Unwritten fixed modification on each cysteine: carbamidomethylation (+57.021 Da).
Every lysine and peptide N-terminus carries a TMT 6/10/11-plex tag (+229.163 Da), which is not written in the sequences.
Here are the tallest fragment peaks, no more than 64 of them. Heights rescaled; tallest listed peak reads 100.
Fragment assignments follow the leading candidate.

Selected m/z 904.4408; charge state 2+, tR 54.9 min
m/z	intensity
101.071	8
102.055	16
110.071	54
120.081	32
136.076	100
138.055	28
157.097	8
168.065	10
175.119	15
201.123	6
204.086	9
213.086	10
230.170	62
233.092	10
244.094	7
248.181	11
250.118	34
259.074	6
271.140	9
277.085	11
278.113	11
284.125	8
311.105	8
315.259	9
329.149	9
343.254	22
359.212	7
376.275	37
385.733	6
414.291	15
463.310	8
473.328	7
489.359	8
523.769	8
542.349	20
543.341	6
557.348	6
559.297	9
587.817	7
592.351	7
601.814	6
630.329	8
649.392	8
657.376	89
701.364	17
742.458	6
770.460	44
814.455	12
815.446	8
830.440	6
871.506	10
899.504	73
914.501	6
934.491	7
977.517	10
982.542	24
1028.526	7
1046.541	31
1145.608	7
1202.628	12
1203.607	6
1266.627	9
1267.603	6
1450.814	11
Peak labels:
101.071 imm(Q)
102.055 imm(E)
120.081 imm(F)
136.076 imm(Y)
157.097 internal-GV
230.170 intact tag
244.094 internal-QD
250.118 internal-NY-CO
259.074 internal-EM[Oxidation]-H2O
271.140 internal-GVN
277.085 internal-EM[Oxidation]
278.113 internal-NY
311.105 internal-M[Oxidation]Y
315.259 a1
329.149 y2
343.254 b1
414.291 b2
542.349 b3
657.376 b4
770.460 b5
871.506 a6
899.504 b6
982.542 b7-CH4SO
1028.526 b7-H2O
1046.541 b7
1145.608 b8-CH4SO
1202.628 b9-CH4SO
1266.627 b9
Top candidate: IAQDLEM[Oxidation]YGVNYF - 0.99
PTMs: oxidation on M7; Formula: C80[13C]4H123N16[15N]O25S; Theoretical neutral mass: 1806.8701 Da; Error: -1.7 ppm; Share of listed intensity explained: 64%; Bonds covered: 9 of 12; Order not shown by the fragments: Y8-G9, V10-N11, Y12-F13

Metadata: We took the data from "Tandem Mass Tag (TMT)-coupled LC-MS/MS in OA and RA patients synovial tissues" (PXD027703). Sample source (organism): Homo sapiens. Experimental condition: run type: fraction series; material: synovial tissue; mixed groups: rheumatoid arthritis pools and osteoarthritis pools; extract: high pH reversed-phase peptide fraction. Peptides were produced with trypsin as the protease. Fragment spectra were generated by HCD and measured on Q Exactive.